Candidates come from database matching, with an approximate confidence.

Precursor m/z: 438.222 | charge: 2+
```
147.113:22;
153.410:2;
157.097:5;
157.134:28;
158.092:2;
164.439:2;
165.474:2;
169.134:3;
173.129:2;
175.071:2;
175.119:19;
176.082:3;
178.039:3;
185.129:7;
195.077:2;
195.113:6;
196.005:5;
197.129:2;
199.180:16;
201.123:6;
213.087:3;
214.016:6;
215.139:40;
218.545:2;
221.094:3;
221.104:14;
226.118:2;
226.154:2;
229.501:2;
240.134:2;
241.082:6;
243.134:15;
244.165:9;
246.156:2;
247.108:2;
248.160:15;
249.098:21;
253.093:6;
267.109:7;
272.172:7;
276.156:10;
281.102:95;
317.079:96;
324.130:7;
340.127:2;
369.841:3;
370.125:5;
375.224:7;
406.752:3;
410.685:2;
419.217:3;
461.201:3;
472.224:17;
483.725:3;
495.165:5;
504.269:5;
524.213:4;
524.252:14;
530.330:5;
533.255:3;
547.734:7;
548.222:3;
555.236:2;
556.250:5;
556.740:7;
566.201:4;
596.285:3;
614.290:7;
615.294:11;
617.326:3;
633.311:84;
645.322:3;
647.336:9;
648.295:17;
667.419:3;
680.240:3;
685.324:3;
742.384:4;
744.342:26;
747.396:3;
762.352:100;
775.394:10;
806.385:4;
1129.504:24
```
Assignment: IEEEVEK 50%; LEEEVEK 50%
Neutral mass: 874.429 Da
Fragment annotation (best match):
m/z 147.11: y1+
m/z 276.16: y2+
m/z 375.22: y3+
m/z 504.27: y4+
m/z 633.31: y5+
m/z 762.35: y6+
m/z 243.13: b2+
m/z 615.29: y5-H2O+
m/z 744.34: y6-H2O+
m/z 215.14: a2+

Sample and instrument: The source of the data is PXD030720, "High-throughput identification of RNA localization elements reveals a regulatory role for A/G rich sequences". In terms of species, the sample is from Mus musculus. Recorded for this sample: material: RNA pull-down eluate from differentiated neuronal cell lysate; extract: desthiobiotinylated RNA affinity purification. Proteolysis: trypsin. Measurements were performed with Q Exactive HF as the instrument. The peak lists were processed by MaxQuant, which moves fragments of known charge to their 1+ m/z.